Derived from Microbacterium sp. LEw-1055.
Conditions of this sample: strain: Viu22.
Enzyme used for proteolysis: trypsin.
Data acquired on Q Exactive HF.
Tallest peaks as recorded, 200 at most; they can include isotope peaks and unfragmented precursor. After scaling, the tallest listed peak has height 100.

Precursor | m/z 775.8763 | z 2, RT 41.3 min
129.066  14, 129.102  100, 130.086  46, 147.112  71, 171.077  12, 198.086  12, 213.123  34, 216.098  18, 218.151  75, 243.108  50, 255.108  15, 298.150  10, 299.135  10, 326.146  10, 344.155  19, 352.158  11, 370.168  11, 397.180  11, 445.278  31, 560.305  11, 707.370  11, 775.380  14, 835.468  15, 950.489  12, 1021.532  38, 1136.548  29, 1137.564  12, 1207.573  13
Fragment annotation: 147.112 y1+ +K | 218.151 y2+ +A | 445.278 y4+ +NL | 560.305 y5+ +D | 707.370 y6+ +F | 835.468 y7+ +K | 950.489 y8+ +D | 1021.532 y9+ +A | 1136.548 y10+ +D | 1207.573 y11+ +A | 129.066 b2+ +AG | 243.108 b3+ +N | 344.155 b4+ +T | 129.102 y1-H2O+ | 130.086 y1-NH3+ | 326.146 b4-H2O+ | 397.180 b5-H2O+ | 198.086 int NT-H2O | 216.098 int NT
Sequence: AGNTADADKFDNLAK [0.99]
Modified residues: none | Calculated monoisotopic mass: 1549.7372 Da | Matched intensity: 82% | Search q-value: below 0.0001 | Residues whose order the peaks leave open: A1-G2, N12-L13